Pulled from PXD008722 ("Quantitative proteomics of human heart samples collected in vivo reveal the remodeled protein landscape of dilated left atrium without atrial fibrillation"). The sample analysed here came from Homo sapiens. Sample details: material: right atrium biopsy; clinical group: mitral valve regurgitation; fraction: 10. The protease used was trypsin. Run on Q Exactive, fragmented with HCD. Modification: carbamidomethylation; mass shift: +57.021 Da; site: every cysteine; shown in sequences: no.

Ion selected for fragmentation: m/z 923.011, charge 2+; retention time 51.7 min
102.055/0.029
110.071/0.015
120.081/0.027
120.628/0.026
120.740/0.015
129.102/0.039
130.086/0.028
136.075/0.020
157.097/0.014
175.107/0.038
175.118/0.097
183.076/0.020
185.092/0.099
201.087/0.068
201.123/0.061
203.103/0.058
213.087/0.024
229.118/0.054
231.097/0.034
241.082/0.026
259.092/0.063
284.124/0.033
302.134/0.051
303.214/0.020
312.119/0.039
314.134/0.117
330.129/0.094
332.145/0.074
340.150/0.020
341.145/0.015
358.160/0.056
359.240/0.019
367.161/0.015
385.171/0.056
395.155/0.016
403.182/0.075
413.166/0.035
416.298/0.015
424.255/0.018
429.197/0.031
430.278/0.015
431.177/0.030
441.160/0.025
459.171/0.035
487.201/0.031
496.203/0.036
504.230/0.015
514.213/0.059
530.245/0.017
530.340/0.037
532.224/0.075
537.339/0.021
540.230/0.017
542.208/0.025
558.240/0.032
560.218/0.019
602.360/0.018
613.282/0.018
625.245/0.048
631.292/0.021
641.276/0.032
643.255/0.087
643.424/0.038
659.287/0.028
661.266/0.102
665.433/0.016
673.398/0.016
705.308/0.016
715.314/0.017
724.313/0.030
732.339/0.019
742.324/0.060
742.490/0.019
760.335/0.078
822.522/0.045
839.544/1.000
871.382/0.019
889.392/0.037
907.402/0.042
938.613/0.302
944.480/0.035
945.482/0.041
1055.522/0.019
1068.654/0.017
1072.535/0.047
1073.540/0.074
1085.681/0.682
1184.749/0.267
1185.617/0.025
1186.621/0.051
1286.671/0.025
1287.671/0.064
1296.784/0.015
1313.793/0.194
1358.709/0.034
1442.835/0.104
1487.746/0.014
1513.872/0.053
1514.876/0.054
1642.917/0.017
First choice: TTEAEEVFVPVLNIKR (prob. 99%)
Mods: none | Formula: C83H137N21O26 | Calculated monoisotopic mass: 1844.0044 Da | Intensity explained: 81% | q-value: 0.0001 | Protein match: Exopolyphosphatase PRUNE1 (PRUNE1, Q86TP1) | Residues: 45-60
Marked peaks: 102.055 = Imm-E; 120.081 = Imm-F; 175.107 = a2; 175.118 = y1; 183.076 = int. EA-H2O; 185.092 = b2-H2O; 201.087 = int. EA; 201.123 = int. EV-CO; 203.103 = b2; 213.087 = int. TE-H2O; 229.118 = int. EV; 231.097 = int. TE; 241.082 = int. EE-H2O; 259.092 = int. EE; 284.124 = int. TEA-H2O; 302.134 = int. TEA; 303.214 = y2; 312.119 = int. EAE-H2O; 314.134 = b3-H2O; 330.129 = int. EAE; 332.145 = b3; 340.150 = int. EEV-H2O; 358.160 = int. EEV; 385.171 = b4-H2O; 403.182 = b4; 416.298 = y3; 424.255 = int. PVLN; 429.197 = int. AEEV; 431.177 = int. TEAE; 459.171 = int. EAEE; 504.230 = a5; 514.213 = b5-H2O; 530.340 = y4; 532.224 = b5; 537.339 = int. PVLNI; 643.255 = b6-H2O; 643.424 = y5; 661.266 = b6; 665.433 = int. PVLNIK; 732.339 = a7; 742.324 = b7-H2O; 742.490 = y6; 760.335 = b7; 822.522 = y7-NH3; 839.544 = y7; 889.392 = b8-H2O; 907.402 = b8; 938.613 = y8; 1068.654 = y9-NH3; 1085.681 = y9; 1184.749 = y10; 1313.793 = y11; 1442.835 = y12; 1513.872 = y13; 1514.876 = y13+i; 1642.917 = y14